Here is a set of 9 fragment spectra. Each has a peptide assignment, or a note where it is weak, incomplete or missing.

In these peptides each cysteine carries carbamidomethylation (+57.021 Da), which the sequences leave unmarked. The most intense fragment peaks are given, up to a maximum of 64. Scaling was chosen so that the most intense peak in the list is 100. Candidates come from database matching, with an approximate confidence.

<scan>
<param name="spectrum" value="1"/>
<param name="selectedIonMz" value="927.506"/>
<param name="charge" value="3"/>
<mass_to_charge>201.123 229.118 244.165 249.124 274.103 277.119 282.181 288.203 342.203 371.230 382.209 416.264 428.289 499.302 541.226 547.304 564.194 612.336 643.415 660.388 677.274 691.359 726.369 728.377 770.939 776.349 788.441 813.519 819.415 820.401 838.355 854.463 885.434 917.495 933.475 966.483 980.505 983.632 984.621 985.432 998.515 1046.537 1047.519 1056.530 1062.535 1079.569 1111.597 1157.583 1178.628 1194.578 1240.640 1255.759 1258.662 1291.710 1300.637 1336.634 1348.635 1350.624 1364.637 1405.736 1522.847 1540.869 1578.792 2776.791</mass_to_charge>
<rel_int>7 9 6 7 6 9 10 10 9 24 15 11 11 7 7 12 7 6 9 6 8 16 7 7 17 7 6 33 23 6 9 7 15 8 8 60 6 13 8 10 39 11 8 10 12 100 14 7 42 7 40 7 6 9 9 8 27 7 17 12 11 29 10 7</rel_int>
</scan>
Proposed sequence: DGTLKPGDTIIEPTSGNTGIGLALAAAVK [0.90]
Calculated monoisotopic mass: 2779.4967 Da
Neutral mass: 2779.496 Da
Stretches of unproven order: D1-T3, L4-P6, G7-T9, P13-T18, G19-I20, G21-L22, A23-K29
Peak assignments: {"643.42": "y7", "813.52": "y9", "983.63": "y11", "1540.87": "y17", "770.94": "y17^2", "274.10": "b3", "612.34": "b6", "885.43": "b9", "998.52": "b10", "1111.60": "b11", "1240.64": "b12", "371.23": "y4-NH3", "1522.85": "y17-H2O", "980.51": "b10-H2O", "547.30": "b11-H2O^2"}

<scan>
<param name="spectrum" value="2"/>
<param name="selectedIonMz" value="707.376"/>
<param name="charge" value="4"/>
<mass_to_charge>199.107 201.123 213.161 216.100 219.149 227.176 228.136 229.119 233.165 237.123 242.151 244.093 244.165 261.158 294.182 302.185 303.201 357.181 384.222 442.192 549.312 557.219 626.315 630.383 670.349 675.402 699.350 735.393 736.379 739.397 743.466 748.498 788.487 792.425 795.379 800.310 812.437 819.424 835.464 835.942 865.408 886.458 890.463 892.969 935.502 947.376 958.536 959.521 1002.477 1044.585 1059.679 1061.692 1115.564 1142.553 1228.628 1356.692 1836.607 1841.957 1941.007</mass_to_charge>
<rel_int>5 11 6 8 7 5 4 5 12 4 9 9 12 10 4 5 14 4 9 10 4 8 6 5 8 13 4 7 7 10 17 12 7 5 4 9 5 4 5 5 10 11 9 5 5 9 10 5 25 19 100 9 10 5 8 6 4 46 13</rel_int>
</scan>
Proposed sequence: GKEPDVLFVGDSLIQLLHEFEVWR [0.99]
Calculated monoisotopic mass: 2825.4752 Da
Neutral mass: 2825.475 Da
Stretches of unproven order: G1-V6, S12-L13, F20-R24
Peak assignments: {"736.38": "y5", "865.41": "y6", "1002.48": "y7", "1115.56": "y8", "1228.63": "y9", "1356.69": "y10", "735.39": "y11^2", "835.46": "y13^2", "892.97": "y14^2", "1841.96": "y15", "1941.01": "y16", "626.32": "b6", "739.40": "b7", "886.46": "b8", "670.35": "b13-H2O^2"}

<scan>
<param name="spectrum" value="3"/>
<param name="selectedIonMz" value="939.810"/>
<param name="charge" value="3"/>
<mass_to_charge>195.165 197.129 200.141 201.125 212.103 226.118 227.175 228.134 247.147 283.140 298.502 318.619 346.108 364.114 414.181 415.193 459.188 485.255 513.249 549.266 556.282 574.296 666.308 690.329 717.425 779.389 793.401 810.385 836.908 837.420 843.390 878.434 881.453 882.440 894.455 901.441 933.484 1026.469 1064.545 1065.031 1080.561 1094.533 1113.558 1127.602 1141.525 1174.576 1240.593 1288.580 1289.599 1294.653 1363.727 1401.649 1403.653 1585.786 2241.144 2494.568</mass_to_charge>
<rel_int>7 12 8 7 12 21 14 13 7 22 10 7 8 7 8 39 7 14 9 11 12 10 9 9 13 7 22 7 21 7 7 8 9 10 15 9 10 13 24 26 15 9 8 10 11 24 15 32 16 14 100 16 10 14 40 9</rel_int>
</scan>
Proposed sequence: DGSGFLINLIDSPGHVDFSSEVTAALR [0.75]; alternatively DGSGFLLNLIDSPGHVDFSSEVTAALR [0.15]
Neutral mass: 2816.408 Da
Peak assignments (best match): {"933.48": "y9", "1080.56": "y10", "1294.65": "y12", "1585.79": "y15", "793.40": "y15^2", "836.91": "y16^2", "1064.55": "y20^2", "2241.14": "y21", "690.33": "b7", "1094.53": "b21^2"}

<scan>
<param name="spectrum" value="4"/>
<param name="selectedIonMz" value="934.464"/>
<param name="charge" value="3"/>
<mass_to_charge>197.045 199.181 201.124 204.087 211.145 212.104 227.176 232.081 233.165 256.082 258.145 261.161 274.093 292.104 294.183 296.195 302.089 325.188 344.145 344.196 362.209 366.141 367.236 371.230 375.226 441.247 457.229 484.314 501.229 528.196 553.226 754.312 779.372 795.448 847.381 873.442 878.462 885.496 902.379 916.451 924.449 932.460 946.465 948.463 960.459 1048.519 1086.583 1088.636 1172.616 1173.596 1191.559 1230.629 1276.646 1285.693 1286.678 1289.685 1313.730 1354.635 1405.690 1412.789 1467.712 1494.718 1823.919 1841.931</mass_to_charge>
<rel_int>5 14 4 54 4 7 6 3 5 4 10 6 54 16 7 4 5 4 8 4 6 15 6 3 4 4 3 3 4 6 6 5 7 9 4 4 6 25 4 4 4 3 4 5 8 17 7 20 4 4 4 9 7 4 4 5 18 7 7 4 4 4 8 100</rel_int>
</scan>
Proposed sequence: TSCQLAWLPPENDGGSPILNYIVEK [0.60]
Neutral mass: 2800.370 Da
Peak assignments: {"375.23": "y3", "1088.64": "y9", "1289.69": "y12", "1841.93": "y17", "847.38": "b7", "960.46": "b8", "258.15": "y2-H2O", "1823.92": "y17-H2O", "553.23": "PPEND internal"}

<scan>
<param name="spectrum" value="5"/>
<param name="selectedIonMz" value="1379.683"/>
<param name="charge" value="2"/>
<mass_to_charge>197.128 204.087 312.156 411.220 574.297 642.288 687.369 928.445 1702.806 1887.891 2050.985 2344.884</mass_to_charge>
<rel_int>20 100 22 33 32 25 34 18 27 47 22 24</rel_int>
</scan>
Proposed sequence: VPVDPSIYGQFYGGDSYIILYTYK [0.90]
Calculated monoisotopic mass: 2757.3578 Da
Neutral mass: 2757.351 Da
Stretches of unproven order: V1-P2, V3-D4, P5-I7, G9-Q10, F11-I19, Y21-K24
Peak assignments: {"574.30": "y4", "687.37": "y5", "1702.81": "y14", "1887.89": "y16", "2050.99": "y17", "197.13": "b2", "411.22": "b4", "312.16": "PVD internal"}

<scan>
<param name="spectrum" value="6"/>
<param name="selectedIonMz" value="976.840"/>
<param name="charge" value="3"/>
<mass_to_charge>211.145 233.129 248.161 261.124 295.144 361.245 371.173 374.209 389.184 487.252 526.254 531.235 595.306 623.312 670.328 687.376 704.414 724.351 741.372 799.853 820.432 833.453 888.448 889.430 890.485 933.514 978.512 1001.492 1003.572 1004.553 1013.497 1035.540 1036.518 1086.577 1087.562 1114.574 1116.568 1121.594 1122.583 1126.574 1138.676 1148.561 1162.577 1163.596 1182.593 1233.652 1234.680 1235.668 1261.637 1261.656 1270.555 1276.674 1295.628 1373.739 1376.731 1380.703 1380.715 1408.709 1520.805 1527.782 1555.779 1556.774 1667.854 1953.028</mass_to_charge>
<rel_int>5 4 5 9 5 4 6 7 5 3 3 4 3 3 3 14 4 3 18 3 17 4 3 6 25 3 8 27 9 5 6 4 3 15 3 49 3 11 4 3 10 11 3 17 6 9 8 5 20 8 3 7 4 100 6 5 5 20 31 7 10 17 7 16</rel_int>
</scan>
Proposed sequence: VCRDPLPYIFFFPLCLGETLEITK [0.99]
Calculated monoisotopic mass: 2927.4965 Da
Neutral mass: 2927.498 Da
Stretches of unproven order: V1-D4, P5-L6, P7-Y8, T19-E21, T23-K24
Peak assignments: {"248.16": "y2", "361.25": "y3", "704.41": "y6", "833.45": "y7", "890.49": "y8", "1003.57": "y9", "1163.60": "y10", "1276.67": "y11", "1373.74": "y12", "687.38": "y12^2", "1520.81": "y13", "531.24": "b4", "741.37": "b6", "1001.49": "b8", "1114.57": "b9", "1261.64": "b10", "1408.71": "b11", "1555.78": "b12", "724.35": "b6-NH3", "1086.58": "a9", "1233.65": "a10", "1380.72": "a11", "1527.78": "a12", "211.15": "PL internal", "233.13": "PY-CO internal", "261.12": "PY internal", "295.14": "FF internal", "371.17": "PLC internal", "374.21": "LPY internal", "670.33": "PLCLGE internal", "1556.77": "b12 M+1"}

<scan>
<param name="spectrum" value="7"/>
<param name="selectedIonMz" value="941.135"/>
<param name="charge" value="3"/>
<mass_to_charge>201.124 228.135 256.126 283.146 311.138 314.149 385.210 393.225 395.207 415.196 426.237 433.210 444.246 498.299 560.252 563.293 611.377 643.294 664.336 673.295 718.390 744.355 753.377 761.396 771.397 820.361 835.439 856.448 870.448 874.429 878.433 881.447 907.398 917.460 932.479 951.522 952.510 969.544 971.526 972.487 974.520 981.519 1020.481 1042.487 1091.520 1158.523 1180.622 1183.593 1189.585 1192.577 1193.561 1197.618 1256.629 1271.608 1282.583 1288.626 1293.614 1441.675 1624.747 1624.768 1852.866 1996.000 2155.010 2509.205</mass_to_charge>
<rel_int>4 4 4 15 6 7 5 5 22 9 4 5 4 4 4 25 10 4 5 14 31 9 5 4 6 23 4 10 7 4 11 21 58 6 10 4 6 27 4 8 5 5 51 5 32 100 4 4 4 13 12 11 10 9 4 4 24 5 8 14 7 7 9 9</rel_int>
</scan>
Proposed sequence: VVSTGVQQGIPMPSFTTALSFYDGYR [0.90]
Calculated monoisotopic mass: 2820.3793 Da
Neutral mass: 2820.383 Da
Stretches of unproven order: V1-G5, V6-G9, P11-M12, P13-F15, Y22-D23, G24-R26
Peak assignments: {"395.21": "y3", "673.30": "y5", "820.36": "y6", "907.40": "y7", "1020.48": "y8", "1091.52": "y9", "1192.58": "y10", "1293.61": "y11", "1624.77": "y14", "1852.87": "y16", "1189.59": "y21^2", "444.25": "b5", "856.45": "b9", "969.54": "b10", "1197.62": "b12", "426.24": "b5-H2O", "951.52": "b10-H2O", "952.51": "b10-NH3", "201.12": "LS internal", "228.14": "VQ internal", "283.15": "FY-CO internal", "311.14": "FY internal", "314.15": "QQG internal", "433.21": "PSFT internal", "560.25": "PMPSF internal"}

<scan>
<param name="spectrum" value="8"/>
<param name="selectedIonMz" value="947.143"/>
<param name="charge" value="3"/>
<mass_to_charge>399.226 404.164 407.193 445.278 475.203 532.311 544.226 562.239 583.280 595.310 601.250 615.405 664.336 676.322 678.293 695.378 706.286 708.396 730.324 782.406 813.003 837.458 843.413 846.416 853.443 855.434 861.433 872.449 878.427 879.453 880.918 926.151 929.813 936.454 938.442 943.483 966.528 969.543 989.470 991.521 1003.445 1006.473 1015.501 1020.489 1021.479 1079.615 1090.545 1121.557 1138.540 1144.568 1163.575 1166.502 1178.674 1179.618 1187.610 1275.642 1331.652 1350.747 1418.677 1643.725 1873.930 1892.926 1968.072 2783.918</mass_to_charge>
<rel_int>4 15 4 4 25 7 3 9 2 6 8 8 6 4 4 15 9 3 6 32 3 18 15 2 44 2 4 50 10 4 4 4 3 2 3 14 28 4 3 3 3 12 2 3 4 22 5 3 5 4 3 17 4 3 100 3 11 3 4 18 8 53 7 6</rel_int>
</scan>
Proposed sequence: DGILSDEIYCPPETAVLLASYSVQAK [0.99]
Calculated monoisotopic mass: 2838.3997 Da
Neutral mass: 2838.407 Da
Stretches of unproven order: D1-L4, S5-E7, P11-E13, T14-A15, V23-K26
Peak assignments: {"445.28": "y4", "532.31": "y5", "695.38": "y6", "782.41": "y7", "853.44": "y8", "966.53": "y9", "1079.62": "y10", "1178.67": "y11", "1350.75": "y13", "837.46": "y16^2", "399.23": "b4", "730.32": "b7", "843.41": "b8", "1006.47": "b9", "1166.50": "b10", "583.28": "b6-H2O", "1643.73": "b15-H2O", "595.31": "PPETAV internal"}

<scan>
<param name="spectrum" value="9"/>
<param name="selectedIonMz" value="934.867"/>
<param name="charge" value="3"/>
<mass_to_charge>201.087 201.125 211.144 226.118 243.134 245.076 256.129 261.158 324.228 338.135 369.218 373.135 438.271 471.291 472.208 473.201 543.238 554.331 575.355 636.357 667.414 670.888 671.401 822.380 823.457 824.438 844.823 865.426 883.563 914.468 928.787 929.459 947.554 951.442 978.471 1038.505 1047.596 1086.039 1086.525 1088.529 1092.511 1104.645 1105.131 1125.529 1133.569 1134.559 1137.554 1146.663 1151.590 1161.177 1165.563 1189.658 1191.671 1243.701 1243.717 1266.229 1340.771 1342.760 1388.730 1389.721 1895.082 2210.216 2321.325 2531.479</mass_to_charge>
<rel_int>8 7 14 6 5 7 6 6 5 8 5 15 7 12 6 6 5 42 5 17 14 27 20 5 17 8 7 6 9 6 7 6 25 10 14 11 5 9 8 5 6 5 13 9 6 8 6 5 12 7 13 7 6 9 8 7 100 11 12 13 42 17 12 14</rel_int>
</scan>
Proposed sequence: EAAPLINSLPTGLGKPPPLLPAGTGPAPR [0.90]
Calculated monoisotopic mass: 2801.5803 Da
Neutral mass: 2801.579 Da
Stretches of unproven order: E1-A2, P4-L5, S8-L9, P10-K15, P18-L20, P21-A27, P28-R29
Peak assignments: {"823.46": "y9", "1146.66": "y12", "1243.72": "y13", "1340.77": "y14", "670.89": "y14^2", "947.55": "y20^2", "1047.60": "y22^2", "1104.65": "y23^2", "2321.33": "y24", "1161.18": "y24^2", "2531.48": "y26", "201.09": "b2", "1266.23": "b27^2", "226.12": "PAG internal", "256.13": "PTG internal", "324.23": "PLI internal", "438.27": "PLIN internal", "554.33": "PTGLGK internal"}

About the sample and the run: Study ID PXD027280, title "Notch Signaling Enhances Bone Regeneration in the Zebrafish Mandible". This one is from Danio rerio. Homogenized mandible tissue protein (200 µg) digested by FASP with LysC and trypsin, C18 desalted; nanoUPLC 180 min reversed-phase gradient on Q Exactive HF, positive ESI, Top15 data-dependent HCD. Proteolytic enzyme: trypsin. Data acquired on Q Exactive HF. Multiply charged fragments may be listed at their singly charged m/z, since the data were charge-deconvoluted.